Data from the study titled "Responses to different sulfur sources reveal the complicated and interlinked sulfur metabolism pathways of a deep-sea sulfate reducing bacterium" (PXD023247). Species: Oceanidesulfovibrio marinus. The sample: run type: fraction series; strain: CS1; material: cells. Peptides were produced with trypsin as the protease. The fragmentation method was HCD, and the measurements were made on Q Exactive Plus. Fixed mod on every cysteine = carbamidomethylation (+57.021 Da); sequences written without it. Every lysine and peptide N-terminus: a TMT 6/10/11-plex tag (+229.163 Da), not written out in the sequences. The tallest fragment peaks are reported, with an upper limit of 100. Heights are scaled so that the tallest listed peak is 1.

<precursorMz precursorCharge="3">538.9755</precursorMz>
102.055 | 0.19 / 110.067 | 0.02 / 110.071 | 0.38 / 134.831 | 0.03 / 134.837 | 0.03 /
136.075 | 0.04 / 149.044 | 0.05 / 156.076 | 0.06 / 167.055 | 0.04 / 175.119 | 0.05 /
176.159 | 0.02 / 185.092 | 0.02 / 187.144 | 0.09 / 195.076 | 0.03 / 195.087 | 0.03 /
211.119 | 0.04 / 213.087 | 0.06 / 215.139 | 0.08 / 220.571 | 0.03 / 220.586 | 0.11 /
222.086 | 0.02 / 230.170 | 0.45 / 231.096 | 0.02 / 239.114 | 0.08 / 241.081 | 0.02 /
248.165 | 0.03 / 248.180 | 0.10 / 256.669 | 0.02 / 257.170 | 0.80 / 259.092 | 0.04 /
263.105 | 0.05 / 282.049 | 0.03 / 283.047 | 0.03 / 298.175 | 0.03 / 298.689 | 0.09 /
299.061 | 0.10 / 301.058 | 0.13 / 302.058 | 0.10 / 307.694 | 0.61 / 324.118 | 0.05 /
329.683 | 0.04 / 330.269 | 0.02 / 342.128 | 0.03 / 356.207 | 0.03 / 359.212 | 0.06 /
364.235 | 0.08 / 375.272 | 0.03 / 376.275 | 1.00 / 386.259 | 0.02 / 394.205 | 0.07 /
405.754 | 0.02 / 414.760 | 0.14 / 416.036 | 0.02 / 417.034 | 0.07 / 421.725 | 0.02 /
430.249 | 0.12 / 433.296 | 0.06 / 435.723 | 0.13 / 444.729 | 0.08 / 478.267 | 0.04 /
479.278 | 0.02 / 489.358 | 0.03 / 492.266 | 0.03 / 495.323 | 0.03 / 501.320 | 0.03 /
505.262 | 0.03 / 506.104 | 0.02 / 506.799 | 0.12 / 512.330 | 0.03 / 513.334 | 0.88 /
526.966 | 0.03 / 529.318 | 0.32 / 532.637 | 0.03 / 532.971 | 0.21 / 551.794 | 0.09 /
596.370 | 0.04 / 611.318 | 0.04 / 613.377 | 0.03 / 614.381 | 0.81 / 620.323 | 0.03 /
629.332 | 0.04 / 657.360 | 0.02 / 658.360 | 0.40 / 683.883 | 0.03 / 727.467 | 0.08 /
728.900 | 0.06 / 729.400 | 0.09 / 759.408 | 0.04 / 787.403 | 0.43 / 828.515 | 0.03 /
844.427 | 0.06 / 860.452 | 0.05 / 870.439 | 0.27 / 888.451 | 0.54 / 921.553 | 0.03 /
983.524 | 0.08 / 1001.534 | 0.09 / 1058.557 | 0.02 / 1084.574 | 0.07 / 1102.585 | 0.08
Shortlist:
* EAVEETITHK | 99%
Formula: C65[13C]8H121N15[15N]2O23 | Theoretical neutral mass: 1613.9030 Da | Mass error: +1.0 ppm | Backbone bonds with an ion: 9 of 9 | Order taken from the database: none
Annotated peaks: 102.055 (imm E), 110.071 (imm H), 187.144 (int. TI-CO), 211.119 (int. TH-CO), 213.087 (int. ET-H2O), 215.139 (int. TI), 230.170 (cleaved tag), 231.096 (int. ET), 239.114 (int. TH), 241.081 (int. EE-H2O), 257.170 (y2++), 259.092 (int. EE), 298.689 (y3-H2O++), 307.694 (y3++), 359.212 (b1+), 364.235 (y4++), 376.275 (y1+), 405.754 (y5-H2O++), 414.760 (y5++), 430.249 (b2+), 479.278 (y6++), 495.323 (y2-H2O+), 501.320 (a3+), 513.334 (y2+), 529.318 (b3+), 532.971 (precursor-H2O+++), 596.370 (y3-H2O+), 611.318 (b9-H2O++), 614.381 (y3+), 620.323 (b9++), 658.360 (b4+), 727.467 (y4+), 759.408 (a5+), 787.403 (b5+), 828.515 (y5+), 860.452 (a6+), 870.439 (b6-H2O+), 888.451 (b6+), 983.524 (b7-H2O+), 1001.534 (b7+), 1084.574 (b8-H2O+), 1102.585 (b8+)